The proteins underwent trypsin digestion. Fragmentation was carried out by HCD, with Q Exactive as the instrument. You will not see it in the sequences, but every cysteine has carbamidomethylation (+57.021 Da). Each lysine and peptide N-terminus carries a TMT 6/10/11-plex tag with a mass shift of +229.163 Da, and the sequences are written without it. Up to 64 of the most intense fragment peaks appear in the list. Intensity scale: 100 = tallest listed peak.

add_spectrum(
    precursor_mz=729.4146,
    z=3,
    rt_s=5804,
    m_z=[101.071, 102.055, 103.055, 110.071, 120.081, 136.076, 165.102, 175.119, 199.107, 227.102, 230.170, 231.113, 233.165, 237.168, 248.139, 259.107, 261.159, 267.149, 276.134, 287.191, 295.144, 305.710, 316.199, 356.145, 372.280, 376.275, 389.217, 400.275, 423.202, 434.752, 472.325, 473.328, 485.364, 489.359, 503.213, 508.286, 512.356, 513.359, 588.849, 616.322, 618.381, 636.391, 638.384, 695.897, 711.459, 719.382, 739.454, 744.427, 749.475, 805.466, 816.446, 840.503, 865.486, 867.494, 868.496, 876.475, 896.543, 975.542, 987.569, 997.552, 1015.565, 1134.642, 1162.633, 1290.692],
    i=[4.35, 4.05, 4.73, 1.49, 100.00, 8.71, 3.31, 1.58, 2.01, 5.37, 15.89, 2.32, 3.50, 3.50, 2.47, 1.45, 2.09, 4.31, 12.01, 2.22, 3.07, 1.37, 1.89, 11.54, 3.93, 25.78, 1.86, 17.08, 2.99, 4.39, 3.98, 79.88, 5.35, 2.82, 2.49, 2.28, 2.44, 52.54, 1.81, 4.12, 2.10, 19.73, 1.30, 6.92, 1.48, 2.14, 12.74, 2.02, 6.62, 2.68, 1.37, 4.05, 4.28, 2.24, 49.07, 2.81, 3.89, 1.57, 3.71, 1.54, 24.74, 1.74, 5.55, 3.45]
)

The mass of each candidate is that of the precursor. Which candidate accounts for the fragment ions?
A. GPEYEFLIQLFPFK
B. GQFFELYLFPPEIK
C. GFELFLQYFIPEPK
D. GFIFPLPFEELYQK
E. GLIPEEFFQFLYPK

E, sequence GLIPEEFFQFLYPK. A count of matched b and y ions gives 2 for A, 3 for B, 4 for C, 2 for D and 14 for E.

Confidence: 0.99
Fragment assignments: 101.071 [Q immonium], 102.055 [E immonium], 120.081 [F immonium], 136.076 [Y immonium], 199.107 [int(PE-CO)], 227.102 [int(PE)], 230.170 [whole tag], 233.165 [int(FL-CO)], 237.168 [y2++], 248.139 [int(FQ-CO)], 261.159 [int(FL)], 267.149 [int(FF-CO)], 276.134 [int(FQ)], 287.191 [b1], 295.144 [int(FF)], 356.145 [int(PEE)], 372.280 [a2], 376.275 [y1], 389.217 [int(QFL)], 400.275 [b2], 423.202 [int(FFQ)], 473.328 [y2], 485.364 [a3], 503.213 [int(PEEF)], 513.359 [b3], 618.381 [y3-H2O], 636.391 [y3], 711.459 [a5], 739.454 [b5], 749.475 [y4], 840.503 [a6], 868.496 [b6], 896.543 [y5], 987.569 [a7], 997.552 [b7-H2O], 1015.565 [b7], 1134.642 [a8], 1162.633 [b8], 1290.692 [b9]